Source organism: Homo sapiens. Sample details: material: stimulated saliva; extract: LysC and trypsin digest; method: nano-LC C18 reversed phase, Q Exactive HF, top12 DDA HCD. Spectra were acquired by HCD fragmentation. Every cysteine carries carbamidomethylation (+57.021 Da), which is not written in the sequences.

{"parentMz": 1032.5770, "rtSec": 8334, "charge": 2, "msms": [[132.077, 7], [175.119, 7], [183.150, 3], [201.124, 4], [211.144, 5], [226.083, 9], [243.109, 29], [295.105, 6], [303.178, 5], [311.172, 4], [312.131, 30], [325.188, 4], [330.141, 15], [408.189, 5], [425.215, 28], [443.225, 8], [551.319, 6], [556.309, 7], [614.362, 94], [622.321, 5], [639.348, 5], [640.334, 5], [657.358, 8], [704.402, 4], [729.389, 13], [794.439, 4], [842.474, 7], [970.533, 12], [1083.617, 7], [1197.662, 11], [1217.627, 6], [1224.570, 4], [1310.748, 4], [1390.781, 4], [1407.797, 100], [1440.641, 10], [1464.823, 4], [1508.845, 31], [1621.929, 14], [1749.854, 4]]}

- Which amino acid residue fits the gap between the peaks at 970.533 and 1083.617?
  Gap 113.084: leucine or isoleucine (L/I), residue mass 113.084.

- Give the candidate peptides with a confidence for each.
  NQSLLTPLNLQIDPTIQR, 0.99

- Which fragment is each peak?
  y12: 1407.80
y5: 614.36
y13: 1508.85
b3-H2O: 312.13
b2: 243.11
b4-H2O: 425.22
b3: 330.14
y14: 1621.93
y6: 729.39
y8: 970.53
y10: 1197.66
b2-NH3: 226.08
b4: 443.23
b6: 657.36
y9: 1083.62
y7: 842.47
y1: 175.12
b5: 556.31
y2: 303.18
b6-H2O: 639.35
PL internal: 211.14
b6-NH3: 640.33
y12 2+: 704.40
SL internal: 201.12
y11: 1310.75
y12-NH3: 1390.78
PLN internal: 325.19
PL-CO internal: 183.15